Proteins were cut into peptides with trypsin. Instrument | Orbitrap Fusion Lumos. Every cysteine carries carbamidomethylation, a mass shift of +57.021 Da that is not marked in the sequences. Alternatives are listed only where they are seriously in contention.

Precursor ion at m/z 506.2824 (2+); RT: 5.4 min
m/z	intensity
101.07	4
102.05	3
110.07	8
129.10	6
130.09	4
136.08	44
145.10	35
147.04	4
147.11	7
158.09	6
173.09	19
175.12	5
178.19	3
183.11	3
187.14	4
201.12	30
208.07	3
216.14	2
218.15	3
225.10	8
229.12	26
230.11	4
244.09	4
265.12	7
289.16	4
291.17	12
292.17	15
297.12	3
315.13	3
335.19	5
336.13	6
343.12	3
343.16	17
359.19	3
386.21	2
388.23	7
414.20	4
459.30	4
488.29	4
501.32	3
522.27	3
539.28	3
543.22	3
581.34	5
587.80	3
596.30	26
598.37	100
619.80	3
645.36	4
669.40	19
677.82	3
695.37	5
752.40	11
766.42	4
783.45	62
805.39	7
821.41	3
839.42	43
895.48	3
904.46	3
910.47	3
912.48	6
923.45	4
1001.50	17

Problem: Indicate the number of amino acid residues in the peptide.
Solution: A total of 9 residues.

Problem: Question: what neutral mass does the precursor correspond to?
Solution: Applying (m/z − 1.00728) × 2 yields 1010.550 Da.

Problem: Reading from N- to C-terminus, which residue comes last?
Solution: Arginine (R).

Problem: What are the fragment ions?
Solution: 175.12 y1 | 289.16 y2 | 388.23 y3 | 501.32 y4 | 598.37 y5 | 669.40 y6 | 783.45 y7 | 912.48 y8 | 229.12 b2 | 343.16 b3 | 414.20 b4 | 158.09 y1-NH3 | 581.34 y5-NH3 | 766.42 y7-NH3 | 201.12 a2 | 386.21 a4 | 244.09 EN internal | 297.12 ENA-H2O internal | 315.13 ENA internal | 102.05 immonium E

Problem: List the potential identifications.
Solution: VENAPIVNR (0.99)